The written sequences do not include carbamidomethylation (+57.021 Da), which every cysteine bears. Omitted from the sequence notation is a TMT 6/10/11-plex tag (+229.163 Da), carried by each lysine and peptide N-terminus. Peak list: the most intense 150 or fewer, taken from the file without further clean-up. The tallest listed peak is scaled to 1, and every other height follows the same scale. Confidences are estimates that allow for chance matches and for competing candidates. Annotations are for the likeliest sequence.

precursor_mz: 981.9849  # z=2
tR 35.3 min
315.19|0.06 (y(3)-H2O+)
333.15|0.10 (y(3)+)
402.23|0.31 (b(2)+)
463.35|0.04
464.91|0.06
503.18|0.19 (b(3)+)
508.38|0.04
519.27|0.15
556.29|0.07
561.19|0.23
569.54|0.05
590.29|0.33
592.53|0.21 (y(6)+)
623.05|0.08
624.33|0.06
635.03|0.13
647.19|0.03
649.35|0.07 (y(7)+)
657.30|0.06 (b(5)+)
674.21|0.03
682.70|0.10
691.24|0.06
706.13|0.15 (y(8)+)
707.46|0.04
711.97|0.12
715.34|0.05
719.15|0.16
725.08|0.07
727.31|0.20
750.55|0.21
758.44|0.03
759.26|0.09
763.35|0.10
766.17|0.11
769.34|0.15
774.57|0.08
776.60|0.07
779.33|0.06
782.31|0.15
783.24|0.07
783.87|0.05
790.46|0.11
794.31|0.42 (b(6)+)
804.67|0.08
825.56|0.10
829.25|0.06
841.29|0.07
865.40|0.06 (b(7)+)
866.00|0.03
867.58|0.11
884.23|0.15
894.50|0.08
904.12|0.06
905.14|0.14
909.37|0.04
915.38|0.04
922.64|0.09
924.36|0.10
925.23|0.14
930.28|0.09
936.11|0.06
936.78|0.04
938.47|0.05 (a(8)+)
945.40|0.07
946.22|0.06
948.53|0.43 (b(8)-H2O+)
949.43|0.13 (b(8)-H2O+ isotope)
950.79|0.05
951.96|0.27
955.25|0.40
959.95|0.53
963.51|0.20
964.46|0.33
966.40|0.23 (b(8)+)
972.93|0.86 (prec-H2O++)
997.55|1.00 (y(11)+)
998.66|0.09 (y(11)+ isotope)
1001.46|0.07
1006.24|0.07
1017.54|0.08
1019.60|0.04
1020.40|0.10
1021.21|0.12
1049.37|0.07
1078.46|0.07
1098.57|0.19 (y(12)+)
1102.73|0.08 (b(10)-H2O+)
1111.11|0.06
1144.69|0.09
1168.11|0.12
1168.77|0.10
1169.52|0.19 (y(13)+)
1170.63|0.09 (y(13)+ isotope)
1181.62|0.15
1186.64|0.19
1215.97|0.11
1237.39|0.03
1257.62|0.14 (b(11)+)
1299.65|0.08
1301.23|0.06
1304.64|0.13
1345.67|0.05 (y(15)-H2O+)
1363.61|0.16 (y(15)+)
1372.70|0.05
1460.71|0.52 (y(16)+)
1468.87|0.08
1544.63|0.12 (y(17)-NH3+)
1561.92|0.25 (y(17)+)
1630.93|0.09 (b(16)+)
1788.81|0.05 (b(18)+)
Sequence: GDTPGHATPGHGGATSSAR
Confidence in the match: confident
Competing matches: none in contention
Mods: only the fixed ones | Elemental formula: C77[13C]4H128N27[15N]O29 | Matched intensity: 42% | Backbone bonds with an ion: 12 of 18 | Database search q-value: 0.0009

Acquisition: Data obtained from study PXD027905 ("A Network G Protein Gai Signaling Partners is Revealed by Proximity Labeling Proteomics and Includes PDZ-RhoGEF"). Sample from Homo sapiens. Enzyme: trypsin. Which instrument and fragmentation? Orbitrap Fusion and CID. Fragments were measured at unit resolution, so match them within 0.5 m/z.